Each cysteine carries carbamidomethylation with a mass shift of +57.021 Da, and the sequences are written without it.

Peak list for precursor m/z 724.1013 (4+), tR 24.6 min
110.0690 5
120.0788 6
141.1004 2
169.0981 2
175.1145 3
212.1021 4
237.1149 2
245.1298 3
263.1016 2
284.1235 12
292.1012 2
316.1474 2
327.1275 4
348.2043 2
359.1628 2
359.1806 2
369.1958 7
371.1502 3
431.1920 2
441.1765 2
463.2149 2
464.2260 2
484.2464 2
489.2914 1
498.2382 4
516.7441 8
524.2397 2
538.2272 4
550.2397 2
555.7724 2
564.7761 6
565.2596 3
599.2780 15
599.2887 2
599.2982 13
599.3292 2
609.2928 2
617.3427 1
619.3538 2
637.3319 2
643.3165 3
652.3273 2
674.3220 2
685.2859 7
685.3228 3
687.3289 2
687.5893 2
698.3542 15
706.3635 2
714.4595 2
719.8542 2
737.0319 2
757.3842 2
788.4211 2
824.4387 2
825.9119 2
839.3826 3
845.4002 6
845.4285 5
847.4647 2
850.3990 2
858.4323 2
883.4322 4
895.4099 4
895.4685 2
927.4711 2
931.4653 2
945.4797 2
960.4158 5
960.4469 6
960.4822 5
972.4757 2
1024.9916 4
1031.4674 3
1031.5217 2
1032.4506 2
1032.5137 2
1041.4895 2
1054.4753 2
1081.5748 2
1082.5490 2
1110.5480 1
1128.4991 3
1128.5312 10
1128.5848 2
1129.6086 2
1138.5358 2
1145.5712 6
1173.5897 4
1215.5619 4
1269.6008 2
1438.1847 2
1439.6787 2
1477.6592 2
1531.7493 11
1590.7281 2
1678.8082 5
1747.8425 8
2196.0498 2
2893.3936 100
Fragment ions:
175.1145 y1
369.1958 y3
498.2382 y4
599.2887 y5
698.3542 y6
845.4285 y7
960.4469 y8
1031.4674 y9
1128.5312 y10
564.7761 y10++
1215.5619 y11
1477.6592 y13
1590.7281 y14
839.3826 y15++
931.4653 y17++
737.0319 y20+++
687.3289 y25++++
245.1298 b2
359.1628 b3
685.2859 b6
895.4099 b8
1032.5137 b9
516.7441 b9++
1145.5712 b10
652.3273 b12++
1531.7493 b14
1678.8082 b15
883.4322 b16++
1024.9916 b19++
2196.0498 b20
1110.5480 y10-H2O
555.7724 y10-H2O++
599.2780 y11-H2O++
643.3165 b12-H2O++
757.3842 b14-H2O++
1747.8425 b16-H2O
719.8542 precursor-NH3++++
2893.3936 precursor
284.1235 internal PAD
316.1474 internal SID
327.1275 internal PND
348.2043 internal PLH
371.1502 internal SPAD
431.1920 internal PADF
441.1765 internal NPND
463.2149 internal SIDF
538.2272 internal PNPND
619.3538 internal PLHLAS
674.3220 internal PNDPLH
110.0690 Imm-H
120.0788 Imm-F
687.5893 y25++++ isotope
Sequences that fit: {"FPNPNDPLHLASIDFSPADFVTEGHR": "99%"}
Monoisotopic mass: 2892.3831 Da
Intensity explained: 73%
Cleavages seen: 21 of 25
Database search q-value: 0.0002
Precursor neutral mass: 2892.376 Da
Order not shown by the fragments: P4-D6, P7-L8, G24-H25

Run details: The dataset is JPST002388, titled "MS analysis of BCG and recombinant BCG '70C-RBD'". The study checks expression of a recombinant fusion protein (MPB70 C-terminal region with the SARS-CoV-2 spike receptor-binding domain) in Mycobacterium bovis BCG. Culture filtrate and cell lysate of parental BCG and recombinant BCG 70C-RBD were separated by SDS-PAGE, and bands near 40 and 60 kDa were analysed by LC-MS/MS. Proteolytic enzyme: trypsin. Measured on TripleTOF 5600.